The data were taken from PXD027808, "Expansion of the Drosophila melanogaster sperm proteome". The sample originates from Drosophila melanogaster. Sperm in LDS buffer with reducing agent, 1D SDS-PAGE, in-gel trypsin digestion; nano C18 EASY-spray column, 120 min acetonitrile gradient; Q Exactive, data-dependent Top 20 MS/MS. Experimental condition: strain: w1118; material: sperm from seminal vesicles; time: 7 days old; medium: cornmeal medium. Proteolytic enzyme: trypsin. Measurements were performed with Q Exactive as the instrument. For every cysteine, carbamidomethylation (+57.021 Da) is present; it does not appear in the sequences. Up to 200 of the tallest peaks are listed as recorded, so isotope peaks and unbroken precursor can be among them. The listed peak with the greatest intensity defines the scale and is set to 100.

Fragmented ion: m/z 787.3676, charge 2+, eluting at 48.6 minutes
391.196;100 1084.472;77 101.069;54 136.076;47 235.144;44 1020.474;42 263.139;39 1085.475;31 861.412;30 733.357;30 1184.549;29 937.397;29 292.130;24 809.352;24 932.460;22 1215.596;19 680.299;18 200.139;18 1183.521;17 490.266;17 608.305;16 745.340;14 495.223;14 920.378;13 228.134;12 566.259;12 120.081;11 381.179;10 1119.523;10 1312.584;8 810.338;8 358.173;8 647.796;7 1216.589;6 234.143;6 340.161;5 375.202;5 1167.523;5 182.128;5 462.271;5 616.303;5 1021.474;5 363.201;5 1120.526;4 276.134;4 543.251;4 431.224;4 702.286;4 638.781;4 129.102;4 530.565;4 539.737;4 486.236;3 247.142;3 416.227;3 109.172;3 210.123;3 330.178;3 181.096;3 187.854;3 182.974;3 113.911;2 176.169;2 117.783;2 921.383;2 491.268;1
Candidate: VYQVFQENANM(+15.99)SK
Confidence: confident
PTMs: oxidation on M11
Theoretical neutral mass: 1572.7242 Da
Precursor error: -2.3 ppm
Bonds covered: 10 of 12
Observed mass: 1572.721 Da
Residues the ladder does not order: V1-Y2, S12-K13
Peak labels: 101.069 -> immonium Q, 120.081 -> immonium F, 129.102 -> y1-H2O+, 136.076 -> immonium Y, 200.139 -> internal QV-CO, 228.134 -> internal QV, 234.143 -> y2+, 235.144 -> a2+, 247.142 -> internal VF, 263.139 -> b2+, 276.134 -> internal FQ, 292.130 -> internal YQ, 363.201 -> a3+, 375.202 -> internal QVF, 381.179 -> y3+, 391.196 -> b3+, 431.224 -> y4-CH4SO+, 462.271 -> a4+, 490.266 -> b4+, 491.268 -> b4+ isotope, 495.223 -> y4+, 566.259 -> y5+, 616.303 -> y6-CH4SO+, 647.796 -> y11-NH3++, 680.299 -> y6+, 745.340 -> y7-CH4SO+, 809.352 -> y7+, 920.378 -> y8-NH3+, 921.383 -> y8-NH3+ isotope, 937.397 -> y8+, 1020.474 -> y9-CH4SO+, 1021.474 -> y9-CH4SO+ isotope, 1084.472 -> y9+, 1085.475 -> y9+ isotope, 1183.521 -> y10+